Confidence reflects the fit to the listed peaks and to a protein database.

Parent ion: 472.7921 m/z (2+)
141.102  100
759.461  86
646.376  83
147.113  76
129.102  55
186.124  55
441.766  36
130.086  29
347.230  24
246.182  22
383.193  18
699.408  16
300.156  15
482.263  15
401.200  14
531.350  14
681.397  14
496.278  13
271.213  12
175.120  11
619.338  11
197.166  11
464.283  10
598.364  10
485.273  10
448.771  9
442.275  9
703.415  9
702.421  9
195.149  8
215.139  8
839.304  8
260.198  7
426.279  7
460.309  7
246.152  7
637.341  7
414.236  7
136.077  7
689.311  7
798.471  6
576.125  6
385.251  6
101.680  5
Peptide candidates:
- K[Carbamidomethyl]IDAITVK	0.75
- [Carbamidomethyl]-KIDAITVK	0.15
These differ only in where the modification sits.
Precursor neutral mass: 943.570 Da
Labelled peaks (first sequence):
759.46 → y7
646.38 → y6
147.11 → y1
129.10 → y1-18
130.09 → y1-17
347.23 → y3
246.18 → y2
699.41 → b6
300.16 → internal IDA
401.20 → internal DAIT
531.35 → y5
681.40 → b6-18
271.21 → a2
464.28 → precursor-17^2+
598.36 → b5
485.27 → b4
215.14 → internal IT
460.31 → y4
414.24 → b3
798.47 → b7

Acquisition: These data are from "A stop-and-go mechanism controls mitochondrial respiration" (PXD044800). Organism(s): Saccharomyces cerevisiae. Recorded for this sample: material: mitochondria. The digest was prepared with trypsin. These spectra were measured on Orbitrap Exploris 480.